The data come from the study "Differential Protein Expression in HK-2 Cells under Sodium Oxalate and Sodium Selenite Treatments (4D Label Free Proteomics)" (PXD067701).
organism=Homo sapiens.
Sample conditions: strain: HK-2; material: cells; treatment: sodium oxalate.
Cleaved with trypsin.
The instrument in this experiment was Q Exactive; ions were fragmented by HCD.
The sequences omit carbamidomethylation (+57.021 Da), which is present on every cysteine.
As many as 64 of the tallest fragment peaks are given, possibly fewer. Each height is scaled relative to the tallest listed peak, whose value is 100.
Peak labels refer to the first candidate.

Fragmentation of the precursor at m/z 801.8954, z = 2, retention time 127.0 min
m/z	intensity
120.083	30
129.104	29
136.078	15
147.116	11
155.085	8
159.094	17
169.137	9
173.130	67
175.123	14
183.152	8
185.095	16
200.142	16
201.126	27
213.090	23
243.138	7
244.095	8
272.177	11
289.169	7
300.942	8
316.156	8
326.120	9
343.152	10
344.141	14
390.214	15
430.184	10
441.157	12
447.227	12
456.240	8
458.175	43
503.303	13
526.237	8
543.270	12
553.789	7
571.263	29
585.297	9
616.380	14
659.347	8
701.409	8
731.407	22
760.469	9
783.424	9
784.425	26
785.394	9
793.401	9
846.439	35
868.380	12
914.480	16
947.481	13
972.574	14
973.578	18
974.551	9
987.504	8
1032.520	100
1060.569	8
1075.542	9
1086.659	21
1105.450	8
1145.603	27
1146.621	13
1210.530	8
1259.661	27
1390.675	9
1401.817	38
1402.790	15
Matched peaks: 1032.520 = y8, 458.175 = b4, 846.439 = y7, 571.263 = b5, 1145.603 = y9, 1259.661 = y10, 213.090 = b2, 731.407 = y6, 159.094 = immonium W, 185.095 = a2, 390.214 = y3, 175.123 = y1, 616.380 = y5, 503.303 = y4, 441.157 = b4-17, 1390.675 = y11, 326.120 = b3-18, 289.169 = y2
Rank 1: DPMNIWDDIITNR [0.99]
PTMs: none
Molecular formula: C69H107N19O23S
Precursor mass error: +15.9 ppm
Bonds covered: 11 of 12
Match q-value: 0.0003
Protein match: DNA-dependent protein kinase catalytic subunit (PRKDC, P78527)
Organism: Homo sapiens
Measured neutral mass: 1601.776 Da
Residues the ladder does not order: D1-P2